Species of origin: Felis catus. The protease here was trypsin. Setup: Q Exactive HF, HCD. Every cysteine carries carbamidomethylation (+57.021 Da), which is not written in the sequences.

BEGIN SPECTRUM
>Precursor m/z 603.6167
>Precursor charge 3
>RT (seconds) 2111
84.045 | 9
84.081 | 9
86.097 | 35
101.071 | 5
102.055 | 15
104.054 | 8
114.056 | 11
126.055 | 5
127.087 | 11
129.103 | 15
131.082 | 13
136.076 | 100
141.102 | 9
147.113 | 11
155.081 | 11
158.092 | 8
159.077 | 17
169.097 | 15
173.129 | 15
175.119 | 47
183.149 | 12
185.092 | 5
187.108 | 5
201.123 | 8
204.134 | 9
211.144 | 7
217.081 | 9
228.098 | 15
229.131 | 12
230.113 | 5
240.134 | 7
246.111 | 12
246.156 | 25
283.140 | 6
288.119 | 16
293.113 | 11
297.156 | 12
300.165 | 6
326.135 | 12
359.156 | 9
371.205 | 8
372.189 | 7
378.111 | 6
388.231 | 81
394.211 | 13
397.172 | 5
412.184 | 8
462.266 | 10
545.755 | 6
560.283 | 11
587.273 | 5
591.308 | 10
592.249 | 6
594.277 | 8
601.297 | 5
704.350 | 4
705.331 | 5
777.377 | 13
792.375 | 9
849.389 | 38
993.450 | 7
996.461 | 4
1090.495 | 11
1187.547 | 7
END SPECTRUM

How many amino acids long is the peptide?
Residues: 18.

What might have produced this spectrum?
1. (ac)-ADPAAGPPPSEGEESTVR, 0.99

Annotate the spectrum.
175.119: y1 | 462.266: y4 | 591.308: y5 | 777.377: y7 | 993.450: y9 | 1090.495: y10 | 545.755: y10²⁺ | 1187.547: y11 | 594.277: y11²⁺ | 114.056: b1 | 326.135: b3 | 397.172: b4 | 158.092: y1-NH3 | 84.045: E-H2O immonium | 102.055: E immonium

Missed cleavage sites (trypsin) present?
None were missed.

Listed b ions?
b1, b3 and b4.